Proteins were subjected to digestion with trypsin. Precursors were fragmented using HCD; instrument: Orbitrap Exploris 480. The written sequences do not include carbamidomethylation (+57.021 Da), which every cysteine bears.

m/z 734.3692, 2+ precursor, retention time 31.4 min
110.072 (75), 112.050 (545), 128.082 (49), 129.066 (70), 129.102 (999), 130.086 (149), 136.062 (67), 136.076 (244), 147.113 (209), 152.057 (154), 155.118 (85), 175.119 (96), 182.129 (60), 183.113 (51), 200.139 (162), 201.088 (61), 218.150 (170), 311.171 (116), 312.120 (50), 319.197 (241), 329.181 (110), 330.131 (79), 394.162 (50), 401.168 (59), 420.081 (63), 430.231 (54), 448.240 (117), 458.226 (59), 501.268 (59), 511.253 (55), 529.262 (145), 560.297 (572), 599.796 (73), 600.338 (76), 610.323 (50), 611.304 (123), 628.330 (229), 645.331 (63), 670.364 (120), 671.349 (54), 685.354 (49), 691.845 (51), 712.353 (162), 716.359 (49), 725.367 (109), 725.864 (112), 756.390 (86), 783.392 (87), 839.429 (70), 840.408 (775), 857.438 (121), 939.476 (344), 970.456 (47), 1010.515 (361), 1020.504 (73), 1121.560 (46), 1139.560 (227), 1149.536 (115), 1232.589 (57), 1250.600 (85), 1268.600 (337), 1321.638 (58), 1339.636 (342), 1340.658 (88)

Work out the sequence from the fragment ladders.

With a charge of 2+, the precursor at m/z 734.3692 amounts to 1466.724 Da as a neutral molecule.

Here is the y series, read from the C-terminus and starting from water plus a proton (19.018):
y1 147.113: +128.095 = K
y2 218.150: +71.037 = A
y3 319.197: +101.047 = T
y4 448.240: +129.043 = E
y5 611.304: +163.064 = Y
y6 712.353: +101.049 = T
y7 783.392: +71.039 = A
y8 840.408: +57.016 = G
y9 939.476: +99.068 = V
y10 1010.515: +71.039 = A
y11 1139.560: +129.045 = E
y12 1268.600: +129.040 = E
y13 1339.636: +71.036 = A
Whole peptide (MH+) minus the last y ion: 128.10 = K

The b-ion series, read from the N-terminus, with a start of 1.007 (one proton):
b2 200.139: +199.132 = perhaps A + K (order unknown)
b3 329.181: +129.042 = E
b4 458.226: +129.045 = E
b5 529.262: +71.036 = A
b6 628.330: +99.068 = V
b7 685.354: +57.024 = G
b8 756.390: +71.036 = A
b9 857.438: +101.048 = T
b10 1020.504: +163.066 = Y
b11 1149.536: +129.032 = E
b12 1250.600: +101.064 = T
b13 1321.638: +71.038 = A
Step from the final b ion to the whole peptide (MH+ - H2O): 128.08 = K

Spectrum assigned to KAEEAVGATYETAK (calc. 1466.725 Da).

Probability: 99%
Fragment assignments: GA internal at 129.066, y1-18 at 129.102, y1-17 at 130.086, imm(Y) at 136.076, y1 at 147.113, b2-18 at 182.129, b2-17 at 183.113, b2 at 200.139, AE internal at 201.088, y2 at 218.150, b3-18 at 311.171, AEE-18 internal at 312.120, y3 at 319.197, b3 at 329.181, AEE internal at 330.131, TYE internal at 394.162, AEEA internal at 401.168, y4-18 at 430.231, y4 at 448.240, b4 at 458.226, a5 at 501.268, b5-18 at 511.253, b5 at 529.262, a6 at 600.338, b6-18 at 610.323, y5 at 611.304, b6 at 628.330, b7 at 685.354, y6 at 712.353, parent-18^2+ at 725.367, parent-17^2+ at 725.864, b8 at 756.390, y7 at 783.392, b9-18 at 839.429, y8 at 840.408, b9 at 857.438, y9 at 939.476, y10 at 1010.515, b10 at 1020.504, y11-18 at 1121.560, y11 at 1139.560, b11 at 1149.536, b12-18 at 1232.589, b12 at 1250.600, y12 at 1268.600, b13 at 1321.638, y13 at 1339.636